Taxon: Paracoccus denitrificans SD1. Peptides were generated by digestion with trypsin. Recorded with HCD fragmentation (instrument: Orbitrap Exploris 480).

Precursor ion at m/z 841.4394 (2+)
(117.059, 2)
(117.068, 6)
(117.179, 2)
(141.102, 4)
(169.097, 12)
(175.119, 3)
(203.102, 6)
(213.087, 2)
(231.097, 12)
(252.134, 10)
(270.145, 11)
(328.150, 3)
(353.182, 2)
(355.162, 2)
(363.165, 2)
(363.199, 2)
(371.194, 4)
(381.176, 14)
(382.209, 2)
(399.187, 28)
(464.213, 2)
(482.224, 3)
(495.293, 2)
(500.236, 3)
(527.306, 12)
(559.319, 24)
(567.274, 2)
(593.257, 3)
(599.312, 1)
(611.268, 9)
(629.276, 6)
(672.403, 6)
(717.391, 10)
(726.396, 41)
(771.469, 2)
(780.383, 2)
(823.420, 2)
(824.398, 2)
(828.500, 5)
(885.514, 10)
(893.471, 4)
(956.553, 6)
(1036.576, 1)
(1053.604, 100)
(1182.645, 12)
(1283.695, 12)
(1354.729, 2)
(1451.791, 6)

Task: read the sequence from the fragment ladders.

The precursor at m/z 841.4394 with charge 2+ has a neutral mass of 1680.864 Da.

y series, C-terminal end first, starting from the mass of water plus a proton (19.018):
y1 175.119: +156.101 = R
y3 363.199: +188.080 = a gap that could be G + M, or S + T
y5 559.319: +196.120 = a gap that could be P + V
y6 672.403: +113.084 = L/I
y7 771.469: +99.066 = V
y8 828.500: +57.031 = G
y9 885.514: +57.014 = G
y10 956.553: +71.039 = A
y11 1053.604: +97.051 = P
y12 1182.645: +129.041 = E
y13 1283.695: +101.050 = T
y14 1354.729: +71.034 = A
y15 1451.791: +97.062 = P
Mass difference, last y ion to MH+: 230.08 = a gap that could be E + T

b series, read from the N-terminus, starting from a proton (1.007):
b2 231.097: +230.090 = a gap that could be E + T, or M + V
b3 328.150: +97.053 = P
b4 399.187: +71.037 = A
b5 500.236: +101.049 = T
b6 629.276: +129.040 = E

Sequence with mass gaps: [230.090 Da]PATEPAGGVL[196.120 Da][188.080 Da]R. L = Leu or Ile.

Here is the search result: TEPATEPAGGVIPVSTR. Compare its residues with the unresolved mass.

TE weighs 230.090, for the gap of 230.090.
PV weighs 196.121, for the gap of 196.120.
ST weighs 188.080, for the gap of 188.080.
Whole peptide: calculated 1680.868 Da, measured 1680.864.

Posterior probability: 99%
Assigned peaks:
* 141.102 = internal PA-CO
* 169.097 = internal PA
* 175.119 = y1
* 203.102 = a2
* 213.087 = b2-H2O
* 231.097 = b2
* 252.134 = internal PAT-H2O
* 270.145 = internal PAT
* 328.150 = b3
* 355.162 = internal EPAG
* 363.199 = y3
* 371.194 = a4
* 381.176 = b4-H2O
* 382.209 = internal PAGGV
* 399.187 = b4
* 482.224 = b5-H2O
* 495.293 = internal PAGGVI
* 500.236 = b5
* 527.306 = y11++
* 559.319 = y5
* 567.274 = internal PATEPA
* 611.268 = b6-H2O
* 629.276 = b6
* 672.403 = y6
* 717.391 = y15-H2O++
* 726.396 = y15++
* 771.469 = y7
* 828.500 = y8
* 885.514 = y9
* 956.553 = y10
* 1036.576 = y11-NH3
* 1053.604 = y11
* 1182.645 = y12
* 1283.695 = y13
* 1354.729 = y14
* 1451.791 = y15